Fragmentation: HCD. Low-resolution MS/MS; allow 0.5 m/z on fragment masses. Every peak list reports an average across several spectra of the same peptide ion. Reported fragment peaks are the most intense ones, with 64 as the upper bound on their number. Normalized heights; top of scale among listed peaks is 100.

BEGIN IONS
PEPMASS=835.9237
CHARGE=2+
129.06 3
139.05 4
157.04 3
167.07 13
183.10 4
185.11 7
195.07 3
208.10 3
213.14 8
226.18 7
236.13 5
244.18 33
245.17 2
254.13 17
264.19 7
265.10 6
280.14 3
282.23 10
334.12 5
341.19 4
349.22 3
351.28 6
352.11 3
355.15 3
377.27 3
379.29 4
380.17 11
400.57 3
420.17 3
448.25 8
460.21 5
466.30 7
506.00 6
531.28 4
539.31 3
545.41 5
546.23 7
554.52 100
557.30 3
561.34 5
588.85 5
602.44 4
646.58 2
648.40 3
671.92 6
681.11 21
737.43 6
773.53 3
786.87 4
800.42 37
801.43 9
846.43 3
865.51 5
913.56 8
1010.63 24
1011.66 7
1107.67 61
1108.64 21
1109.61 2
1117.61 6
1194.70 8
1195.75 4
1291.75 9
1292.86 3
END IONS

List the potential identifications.
VLS(ph)PSPPLPTAASEPK, 0.99

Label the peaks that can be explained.
y(11)++ = 554.52, y(11)+ = 1107.67, y(8)+ = 800.42, y(2)+ = 244.18, y(10)+ = 1010.63, y(11)+ isotope = 1108.64, y(14)-H3PO4++ = 681.11, b(3)+ = 380.17, b(3)-H3PO4+ = 282.23, y(13)+ = 1291.75, y(8)+ isotope = 801.43, b(2)+ = 213.14, y(9)+ = 913.56, y(12)+ = 1194.70, b(5)-H2O+ = 546.23, y(2)-H2O+ = 226.18, y(10)+ isotope = 1011.66, b(5)-H3PO4+ = 466.30, y(15)-H3PO4++ = 737.43, y(10)++ = 506.00, y(12)+ isotope = 1195.75, y(6)+ = 602.44, b(4)-H3PO4+ = 379.29, y(5)+ = 531.28, b(8)-H3PO4+ = 773.53, y(1)-H2O+ = 129.06, y(13)+ isotope = 1292.86, y(13)++ = 646.58

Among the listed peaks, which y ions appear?
y2, y5, y6, y8, y9, y10, y11, y12 and y13.

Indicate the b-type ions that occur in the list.
b2 and b3.

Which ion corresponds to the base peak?
The annotation at m/z 554.52 is y(11)++, which stands for the last 11 residues (PPLPTAASEPK), charge 2+.

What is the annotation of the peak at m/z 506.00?
What appears at m/z 506.00 is y(10)++, namely the last 10 residues (PLPTAASEPK), charge 2+.